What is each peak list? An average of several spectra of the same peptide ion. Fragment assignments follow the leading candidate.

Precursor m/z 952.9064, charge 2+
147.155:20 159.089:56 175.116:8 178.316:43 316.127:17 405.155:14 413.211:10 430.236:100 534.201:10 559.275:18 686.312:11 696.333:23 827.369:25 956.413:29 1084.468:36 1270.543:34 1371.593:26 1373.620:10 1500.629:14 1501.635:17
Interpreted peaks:
175.116  y1
430.236  y4
559.275  y5
696.333  y6
827.369  y7
956.413  y8
1084.468  y9
1270.543  y10
1371.593  y11
1500.629  y12
405.155  b3
534.201  b4
413.211  y4-NH3
316.127  internal WE
159.089  Imm-W
1501.635  y12 iso1
Best candidate: SMWETWQEMHEPGTR
Posterior probability: 99%
Formula: C82H117N23O26S2
Monoisotopic mass: 1903.7982 Da
Bonds covered: 10 of 14
Order taken from the database: S1-W3, P12-T14

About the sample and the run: This one is from Escherichia coli. Fragmentation used: HCD.